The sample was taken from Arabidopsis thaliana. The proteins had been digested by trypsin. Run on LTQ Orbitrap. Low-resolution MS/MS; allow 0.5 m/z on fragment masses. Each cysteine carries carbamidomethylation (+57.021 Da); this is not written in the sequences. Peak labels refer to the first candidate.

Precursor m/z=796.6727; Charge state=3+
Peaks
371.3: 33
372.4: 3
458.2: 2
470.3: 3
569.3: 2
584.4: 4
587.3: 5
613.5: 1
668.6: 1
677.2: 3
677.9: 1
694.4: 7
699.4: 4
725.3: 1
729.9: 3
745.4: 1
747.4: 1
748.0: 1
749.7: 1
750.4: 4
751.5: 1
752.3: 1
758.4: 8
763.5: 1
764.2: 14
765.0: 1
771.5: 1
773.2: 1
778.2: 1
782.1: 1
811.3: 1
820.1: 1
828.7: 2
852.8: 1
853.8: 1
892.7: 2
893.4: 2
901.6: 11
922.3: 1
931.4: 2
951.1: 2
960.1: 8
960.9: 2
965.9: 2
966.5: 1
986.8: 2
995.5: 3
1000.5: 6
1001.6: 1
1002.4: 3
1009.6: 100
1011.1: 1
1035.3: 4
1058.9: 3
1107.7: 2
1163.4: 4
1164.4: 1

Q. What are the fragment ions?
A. y(3) +PVR at 371.3; y(4) +V at 470.3; y(5) +N at 584.4; y(6) +D at 699.4; y(11)^2+ at 677.2; y(15)^2+ at 901.6; y(16)^2+ +E at 965.9; b(4) at 458.2; b(5) +E at 587.3; b(6) +Y at 750.4; b(17)^2+ at 1009.6; b(5)-18 at 569.3; b(17)-18^2+ at 1000.5; precursor-98^3+ at 764.2; y(3) iso1 at 372.4; b(6) iso1 at 751.5

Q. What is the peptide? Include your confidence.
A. TGIWEYGDIQS(ph)DDEDNVPVR [firm]